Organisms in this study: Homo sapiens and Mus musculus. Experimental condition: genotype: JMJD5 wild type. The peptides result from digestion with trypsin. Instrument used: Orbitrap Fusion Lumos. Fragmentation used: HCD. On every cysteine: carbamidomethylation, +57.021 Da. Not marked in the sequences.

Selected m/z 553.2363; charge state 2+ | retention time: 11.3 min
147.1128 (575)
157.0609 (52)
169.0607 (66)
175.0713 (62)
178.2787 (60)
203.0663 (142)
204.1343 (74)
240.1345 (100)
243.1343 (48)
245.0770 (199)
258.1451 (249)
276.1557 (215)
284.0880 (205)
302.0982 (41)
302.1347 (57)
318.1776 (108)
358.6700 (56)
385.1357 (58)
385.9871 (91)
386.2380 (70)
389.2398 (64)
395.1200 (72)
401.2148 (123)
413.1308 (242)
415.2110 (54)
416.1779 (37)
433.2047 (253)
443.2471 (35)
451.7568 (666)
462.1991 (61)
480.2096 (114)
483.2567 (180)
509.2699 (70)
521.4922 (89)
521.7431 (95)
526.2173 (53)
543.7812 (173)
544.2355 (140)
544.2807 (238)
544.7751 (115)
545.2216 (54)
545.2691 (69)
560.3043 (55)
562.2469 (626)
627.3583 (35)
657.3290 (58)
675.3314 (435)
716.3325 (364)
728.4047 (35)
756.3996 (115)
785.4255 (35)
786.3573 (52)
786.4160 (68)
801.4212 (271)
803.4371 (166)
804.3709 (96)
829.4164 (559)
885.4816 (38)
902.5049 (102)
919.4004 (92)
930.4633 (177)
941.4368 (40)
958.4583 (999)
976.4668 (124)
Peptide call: EGDELEDNGK
Confidence: near certain, 99%
PTMs: none
Formula: C43H68N12O22
Error: +0.8 ppm
Explained intensity: 30%
Bond coverage: 8 of 9
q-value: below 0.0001
Protein match: AP-3 complex subunit beta-1 (AP3B1, O00203)
Residues: 262-271
Organism: Homo sapiens
Precursor neutral mass: 1104.458 Da
Fragment matches:
| m/z | ion |
|---|---|
| 147.1128 | y(1) |
| 169.0607 | b(2)-H2O |
| 204.1343 | y(2) |
| 284.0880 | b(3)-H2O |
| 302.0982 | b(3) |
| 318.1776 | y(3) |
| 413.1308 | b(4)-H2O |
| 416.1779 | y(4)-NH3 |
| 433.2047 | y(4) |
| 526.2173 | b(5)-H2O |
| 545.2216 | y(5)-NH3 |
| 562.2469 | y(5) |
| 675.3314 | y(6) |
| 786.3573 | y(7)-H2O |
| 804.3709 | y(7) |
| 919.4004 | y(8) |
Probably mixed in: SDVSRGNLEK (2+), giving b(2) 203.0663, y(2) 276.1557, b(3) 302.1347, y(3) 389.2398, b(5) 545.2691, y(5) 560.3043, b(7) 716.3325, y(7) 803.4371, b(8) 829.4164, y(8) 902.5049, b(9) 958.4583